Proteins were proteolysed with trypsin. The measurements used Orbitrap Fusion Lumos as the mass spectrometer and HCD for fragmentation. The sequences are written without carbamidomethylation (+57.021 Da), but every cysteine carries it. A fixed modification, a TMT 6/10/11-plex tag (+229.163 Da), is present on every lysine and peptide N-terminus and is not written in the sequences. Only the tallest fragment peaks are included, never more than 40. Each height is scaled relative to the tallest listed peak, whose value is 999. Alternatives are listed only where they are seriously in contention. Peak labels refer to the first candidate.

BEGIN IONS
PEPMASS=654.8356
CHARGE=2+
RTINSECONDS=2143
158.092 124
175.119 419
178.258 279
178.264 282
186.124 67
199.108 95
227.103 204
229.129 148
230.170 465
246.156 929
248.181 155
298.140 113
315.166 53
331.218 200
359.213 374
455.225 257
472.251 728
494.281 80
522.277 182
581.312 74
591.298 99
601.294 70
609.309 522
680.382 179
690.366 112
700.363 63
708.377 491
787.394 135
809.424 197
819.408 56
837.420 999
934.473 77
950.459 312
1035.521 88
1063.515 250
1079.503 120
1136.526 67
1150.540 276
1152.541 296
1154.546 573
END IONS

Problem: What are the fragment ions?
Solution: y1 = 175.119, y2 = 246.156, y4 = 472.251, y5 = 601.294, y6 = 700.363, y7 = 787.394, y8 = 950.459, b1 = 359.213, b2 = 522.277, b3 = 609.309, b4 = 708.377, b5 = 837.420, b6 = 934.473, b7 = 1063.515, y1-NH3 = 158.092, y2-NH3 = 229.129, y4-NH3 = 455.225, b3-H2O = 591.298, b4-H2O = 690.366, b5-H2O = 819.408, a1 = 331.218, a2 = 494.281, a3 = 581.312, a4 = 680.382, a5 = 809.424, a7 = 1035.521, internal-EP-CO = 199.108, internal-EP = 227.103, internal-PEA = 298.140, tag ion = 230.170

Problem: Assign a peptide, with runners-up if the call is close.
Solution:
* EYSVEPEAR [confident, 99%]

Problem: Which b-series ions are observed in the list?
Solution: b1, b2, b3, b4, b5, b6 and b7.

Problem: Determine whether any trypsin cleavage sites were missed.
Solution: There are none.